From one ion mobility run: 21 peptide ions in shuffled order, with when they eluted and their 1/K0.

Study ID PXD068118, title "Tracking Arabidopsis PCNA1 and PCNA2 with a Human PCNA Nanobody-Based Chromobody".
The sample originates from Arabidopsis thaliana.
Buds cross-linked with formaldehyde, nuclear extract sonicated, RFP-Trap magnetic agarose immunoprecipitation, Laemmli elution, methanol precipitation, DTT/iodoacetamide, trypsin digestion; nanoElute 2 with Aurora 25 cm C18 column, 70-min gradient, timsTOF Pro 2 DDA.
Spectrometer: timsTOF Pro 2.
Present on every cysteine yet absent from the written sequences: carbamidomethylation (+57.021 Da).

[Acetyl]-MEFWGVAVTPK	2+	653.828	76.5	1.001
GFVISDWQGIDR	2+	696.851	59.9	0.961
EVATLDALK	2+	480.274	33.1	0.816
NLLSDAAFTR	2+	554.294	45.8	0.895
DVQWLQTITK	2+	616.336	57.4	0.915
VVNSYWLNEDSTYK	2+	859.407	42.2	1.062
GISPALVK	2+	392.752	26.1	0.772
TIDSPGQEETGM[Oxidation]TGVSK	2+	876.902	14.5	1.066
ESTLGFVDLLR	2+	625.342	71.4	0.942
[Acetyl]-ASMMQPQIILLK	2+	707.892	75.5	1.032
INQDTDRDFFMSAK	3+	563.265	34.1	0.803
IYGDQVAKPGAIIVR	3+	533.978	36.1	0.843
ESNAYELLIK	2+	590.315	47.7	0.903
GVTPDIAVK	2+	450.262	26.1	0.785
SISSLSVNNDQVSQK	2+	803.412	23.5	1.050
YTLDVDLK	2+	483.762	41.4	0.834
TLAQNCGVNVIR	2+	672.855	27.2	0.948
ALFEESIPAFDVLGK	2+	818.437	75.4	1.084
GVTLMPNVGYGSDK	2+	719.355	44.2	0.958
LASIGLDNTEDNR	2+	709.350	28.5	0.991
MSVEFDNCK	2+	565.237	24.1	0.868